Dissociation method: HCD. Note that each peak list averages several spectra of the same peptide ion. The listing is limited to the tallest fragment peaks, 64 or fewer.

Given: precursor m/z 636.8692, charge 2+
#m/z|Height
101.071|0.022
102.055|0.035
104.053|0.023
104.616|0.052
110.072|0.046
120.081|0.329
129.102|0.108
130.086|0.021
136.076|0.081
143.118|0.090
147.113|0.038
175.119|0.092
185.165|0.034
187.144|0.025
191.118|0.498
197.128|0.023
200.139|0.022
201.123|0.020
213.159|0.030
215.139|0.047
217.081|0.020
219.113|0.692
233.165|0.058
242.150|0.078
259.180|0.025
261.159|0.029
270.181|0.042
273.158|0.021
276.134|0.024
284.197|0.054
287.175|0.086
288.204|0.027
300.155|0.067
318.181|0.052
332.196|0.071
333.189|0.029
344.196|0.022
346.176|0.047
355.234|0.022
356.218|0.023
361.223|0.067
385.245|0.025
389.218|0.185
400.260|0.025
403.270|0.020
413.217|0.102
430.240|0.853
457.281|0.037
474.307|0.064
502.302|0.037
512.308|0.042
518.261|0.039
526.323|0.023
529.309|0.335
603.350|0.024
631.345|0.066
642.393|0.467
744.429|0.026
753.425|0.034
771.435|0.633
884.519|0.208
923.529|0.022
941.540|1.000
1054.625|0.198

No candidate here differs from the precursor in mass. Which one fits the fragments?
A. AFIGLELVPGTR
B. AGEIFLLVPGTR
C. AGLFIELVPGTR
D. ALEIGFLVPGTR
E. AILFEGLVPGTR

It's A: AFIGLELVPGTR. Count the b and y ions that match: 15 for A, 8 for B, 12 for C, 7 for D and 7 for E.

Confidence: 0.99
Assignments: imm(E) at 102.06, imm(F) at 120.08, y1 at 175.12, internal-LV-CO at 185.17, a2 at 191.12, internal-VP at 197.13, internal-LV at 213.16, b2 at 219.11, internal-FI-CO at 233.17, internal-FI at 261.16, internal-IGL at 284.20, internal-GLE at 300.16, internal-FIG at 318.18, b3 at 332.20, y3 at 333.19, internal-LEL at 356.22, a4 at 361.22, b4 at 389.22, y4-NH3 at 413.22, y4 at 430.24, a5 at 474.31, b5 at 502.30, y5 at 529.31, a6 at 603.35, b6 at 631.35, y6 at 642.39, b7 at 744.43, y7-H2O at 753.43, y7 at 771.44, y8 at 884.52, y9-H2O at 923.53, y9 at 941.54, y10 at 1054.63